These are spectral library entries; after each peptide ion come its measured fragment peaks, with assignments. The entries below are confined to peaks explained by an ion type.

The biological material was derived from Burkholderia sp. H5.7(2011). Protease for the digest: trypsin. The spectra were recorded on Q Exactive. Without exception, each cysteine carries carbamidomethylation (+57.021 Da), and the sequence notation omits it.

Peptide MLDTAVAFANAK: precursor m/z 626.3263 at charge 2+
87.056	3	N immonium
104.053	33	M immonium
120.081	8	F immonium
129.103	12	y1-H2O
130.087	3	y1-NH3
143.118	5	internal AV-CO
147.113	6	y1
171.113	4	internal AV
173.093	6	internal TA
199.072	3	internal DT-H2O
201.124	4	y2-NH3
217.084	9	internal DT
217.137	100	a2
219.113	4	internal AF
229.118	5	internal LD
245.132	22	b2
270.109	9	internal DTA-H2O
288.119	7	internal DTA
290.151	2	internal AFA
312.155	5	internal LDT-H2O
315.167	6	y3-NH3
330.166	4	internal LDT
332.194	14	y3
333.157	2	internal FAN
360.158	17	b3
386.204	3	y4-NH3
401.202	2	internal LDTA
403.231	17	y4
404.193	4	internal AFAN
443.196	3	b4-H2O
461.208	4	b4
514.235	3	b5-H2O
532.246	4	b5
550.299	23	y5
604.310	2	y6-NH3
621.337	39	y6
720.406	30	y7
791.443	21	y8
892.498	16	y9
989.509	6	y10-H2O
990.495	3	y10-NH3
1007.518	35	y10
1120.605	5	y11
Certainty: secure

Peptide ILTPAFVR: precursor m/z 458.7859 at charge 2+
70.066	11	P immonium
72.081	22	V immonium
74.061	5	T immonium
86.097	100	L/I immonium
120.081	5	F immonium
141.103	2	internal PA-CO
158.093	2	y1-NH3
169.097	3	internal PA
171.113	3	internal TP-CO
175.119	13	y1
181.097	3	internal TP-H2O
187.145	1	internal LT-CO
199.109	2	internal TP
199.181	40	a2
215.140	5	internal LT
227.176	28	b2
257.160	2	y2-NH3
270.146	1	internal TPA
274.188	2	y2
295.177	18	y5(2+)
316.166	3	internal PAF
328.224	4	b3
336.695	5	y6-H2O(2+)
345.700	2	y6(2+)
393.237	5	y7-H2O(2+)
404.230	2	y3-NH3
421.257	6	y3
492.293	13	y4
572.322	3	y5-NH3
589.346	46	y5
672.386	2	y6-H2O
690.394	30	y6
785.466	2	y7-H2O
803.478	6	y7
Certainty: secure

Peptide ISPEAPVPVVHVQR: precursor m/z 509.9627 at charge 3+
110.072	16	H immonium
112.087	3	R-NH3 immonium
158.093	6	y1-NH3
173.129	16	a2
175.119	38	y1
201.124	13	b2
268.166	6	internal APV
270.156	14	y4(2+)
280.130	3	internal PEA-H2O
296.198	4	internal VPV
298.140	38	internal PEA
303.178	4	y2
314.133	6	internal SPE
319.689	7	y5(2+)
385.172	3	internal SPEA
402.247	14	y3
417.751	81	y7(2+)
443.255	22	y12(3+)
467.287	6	y8(2+)
494.262	19	internal PEAPV
515.811	10	y9(2+)
522.277	3	y4-NH3
539.306	31	y4
551.329	13	y10(2+)
606.849	4	y11-H2O(2+)
615.851	4	y11(2+)
638.373	27	y5
737.445	10	y6
817.465	10	y7-NH3
834.496	100	y7
933.563	7	y8
1030.618	23	y9
1101.657	5	y10
Certainty: secure

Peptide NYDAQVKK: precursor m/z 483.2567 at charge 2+
72.082	11	V immonium
84.082	25	K-NH3 immonium
87.056	24	a1
88.040	46	D immonium
101.072	11	Q immonium
129.102	50	y1-H2O
130.087	8	y1-NH3
136.075	44	Y immonium
147.113	23	y1
250.118	100	a2
275.208	25	y2
278.114	7	b2
315.130	28	internal DAQ
374.275	9	y3
414.201	9	internal DAQV
426.234	8	y7(2+)
573.369	28	y5
688.399	82	y6
851.460	10	y7
Certainty: secure

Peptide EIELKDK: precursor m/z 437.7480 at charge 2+
84.045	24	E-H2O immonium
84.081	51	K-NH3 immonium
86.097	100	L/I immonium
101.108	2	K immonium
102.056	59	a1
129.103	100	y1-H2O
130.087	22	y1-NH3
147.113	38	y1
215.139	95	a2
225.124	26	b2-H2O
242.187	10	internal LK
243.134	13	b2
244.130	10	y2-H2O
252.166	2	y4(2+)
262.140	42	y2
307.679	26	y5-H2O(2+)
316.684	3	y5(2+)
354.165	16	b3-H2O
357.213	3	internal LKD
372.176	2	b3
372.225	8	y3-H2O
373.221	2	y6(2+)
390.239	35	y3
428.743	83	prec-H2O(2+)
486.253	12	internal ELKD
503.318	47	y4
614.353	32	y5-H2O
632.363	61	y5
710.363	9	b6-H2O
728.378	7	b6
Certainty: secure

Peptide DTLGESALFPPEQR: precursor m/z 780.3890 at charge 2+
120.080	3	F immonium
171.112	3	internal LG
175.119	7	y1
199.071	3	b2-H2O
217.082	7	b2
300.154	3	internal LGE
303.176	9	y2
312.156	8	b3-H2O
387.186	3	b4
432.222	2	y3
452.211	4	internal PPEQ
488.234	2	a5
498.218	3	b5-H2O
516.229	3	b5
529.272	8	y4
609.295	8	y5-NH3
626.323	100	y5
656.292	3	b7-H2O
674.301	4	b7
769.370	4	b8-H2O
773.392	31	y6
886.474	20	y7
957.511	14	y8
1044.545	22	y9
1173.591	3	y10
1230.607	15	y11
Certainty: secure